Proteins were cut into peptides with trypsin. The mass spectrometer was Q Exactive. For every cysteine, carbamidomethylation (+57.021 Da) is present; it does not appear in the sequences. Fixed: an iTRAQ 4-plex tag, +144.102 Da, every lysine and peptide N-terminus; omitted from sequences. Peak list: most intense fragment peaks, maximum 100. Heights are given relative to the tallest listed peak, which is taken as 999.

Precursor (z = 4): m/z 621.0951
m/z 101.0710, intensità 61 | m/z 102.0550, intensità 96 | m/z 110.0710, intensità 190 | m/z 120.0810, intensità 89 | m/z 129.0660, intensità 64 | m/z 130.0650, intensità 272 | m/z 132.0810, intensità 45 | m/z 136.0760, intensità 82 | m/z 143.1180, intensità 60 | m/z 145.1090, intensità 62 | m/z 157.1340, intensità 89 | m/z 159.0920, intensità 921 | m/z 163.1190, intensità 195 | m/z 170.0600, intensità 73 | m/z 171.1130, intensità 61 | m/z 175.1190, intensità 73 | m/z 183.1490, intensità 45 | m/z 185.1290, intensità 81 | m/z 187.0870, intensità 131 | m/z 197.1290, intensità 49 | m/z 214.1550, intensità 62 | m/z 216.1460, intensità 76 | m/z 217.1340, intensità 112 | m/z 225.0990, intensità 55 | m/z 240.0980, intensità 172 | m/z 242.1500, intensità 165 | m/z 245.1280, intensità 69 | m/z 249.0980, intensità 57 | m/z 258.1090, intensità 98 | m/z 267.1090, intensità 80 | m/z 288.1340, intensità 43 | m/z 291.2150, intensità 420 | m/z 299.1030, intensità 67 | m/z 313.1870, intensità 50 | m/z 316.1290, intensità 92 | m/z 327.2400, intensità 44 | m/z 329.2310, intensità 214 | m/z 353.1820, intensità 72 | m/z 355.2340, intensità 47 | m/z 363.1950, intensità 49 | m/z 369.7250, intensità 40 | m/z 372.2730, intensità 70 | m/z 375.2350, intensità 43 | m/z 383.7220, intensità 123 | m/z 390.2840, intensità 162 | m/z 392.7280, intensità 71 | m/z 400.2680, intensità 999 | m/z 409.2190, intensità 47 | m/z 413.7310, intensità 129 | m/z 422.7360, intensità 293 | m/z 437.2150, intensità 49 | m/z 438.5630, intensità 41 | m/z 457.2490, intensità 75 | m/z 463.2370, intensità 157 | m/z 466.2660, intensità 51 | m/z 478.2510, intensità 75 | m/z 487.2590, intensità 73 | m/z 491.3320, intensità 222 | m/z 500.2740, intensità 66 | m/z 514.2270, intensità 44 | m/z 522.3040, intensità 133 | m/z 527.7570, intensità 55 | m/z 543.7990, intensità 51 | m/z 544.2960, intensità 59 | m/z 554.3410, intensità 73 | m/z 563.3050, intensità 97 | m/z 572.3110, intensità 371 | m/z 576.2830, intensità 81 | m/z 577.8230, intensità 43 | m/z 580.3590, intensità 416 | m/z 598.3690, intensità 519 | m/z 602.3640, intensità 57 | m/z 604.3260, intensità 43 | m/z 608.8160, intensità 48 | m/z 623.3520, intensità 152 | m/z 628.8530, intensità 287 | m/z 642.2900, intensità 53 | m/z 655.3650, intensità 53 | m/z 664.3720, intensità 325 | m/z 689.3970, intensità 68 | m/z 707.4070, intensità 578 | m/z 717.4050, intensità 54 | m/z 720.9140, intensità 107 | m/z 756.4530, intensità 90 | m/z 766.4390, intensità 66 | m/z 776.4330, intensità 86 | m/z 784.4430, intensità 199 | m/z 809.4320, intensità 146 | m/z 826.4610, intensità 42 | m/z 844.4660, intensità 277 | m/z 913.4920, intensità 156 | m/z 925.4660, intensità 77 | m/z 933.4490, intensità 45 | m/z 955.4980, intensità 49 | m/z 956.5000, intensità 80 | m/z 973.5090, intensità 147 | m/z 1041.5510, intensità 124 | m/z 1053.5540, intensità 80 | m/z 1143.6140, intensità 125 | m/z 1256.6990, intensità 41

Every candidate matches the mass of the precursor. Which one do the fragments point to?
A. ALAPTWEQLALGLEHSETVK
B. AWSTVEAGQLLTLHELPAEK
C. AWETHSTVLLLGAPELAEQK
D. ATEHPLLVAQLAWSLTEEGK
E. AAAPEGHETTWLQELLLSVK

Choice A, ALAPTWEQLALGLEHSETVK. Per candidate, the matched b and y ions number 22 for A, 3 for B, 3 for C, 2 for D and 3 for E.

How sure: confident, 99%
Fragment matches: y1 +K = 291.2150; y2 +V = 390.2840; y3 +T = 491.3320; y5 +SE = 707.4070; y6 +H = 844.4660; y6++ = 422.7360; y7 +E = 973.5090; y7++ = 487.2590; y8++ +L = 543.7990; y9 +G = 1143.6140; y9++ = 572.3110; y10 +L = 1256.6990; y10++ = 628.8530; y11++ +A = 664.3720; y12++ +L = 720.9140; b1 +A = 216.1460; b2 +L = 329.2310; b3 +A = 400.2680; b5 +PT = 598.3690; b6 +W = 784.4430; b7 +E = 913.4920; b8 +Q = 1041.5510; y4-H2O = 602.3640; y5-H2O = 689.3970; y6-H2O = 826.4610; y6-H2O++ = 413.7310; y7-H2O = 955.4980; y7-H2O++ = 478.2510; y9-H2O++ = 563.3050; y11-H2O++ = 655.3650; y13-NH3++ = 776.4330; b5-H2O = 580.3590; b6-H2O = 766.4390; a3 = 372.2730; a6 = 756.4530; internal-LG-CO = 143.1180; internal-LA-CO = 157.1340; internal-LG = 171.1130; internal-LA = 185.1290; internal-QL-CO = 214.1550; internal-HS = 225.0990; internal-EQ-H2O = 240.0980; internal-QL = 242.1500; internal-EH-H2O = 249.0980; internal-EQ = 258.1090; internal-EH = 267.1090; internal-TW = 288.1340; internal-QLA = 313.1870; internal-WE = 316.1290; internal-LALG = 355.2340; internal-GLEH = 437.2150; internal-PTWE = 514.2270; internal-PTWEQ = 642.2900; imm Q = 101.0710; imm E = 102.0550; imm H = 110.0710; imm W = 159.0920; whole tag = 145.1090; y8++ isotope = 544.2960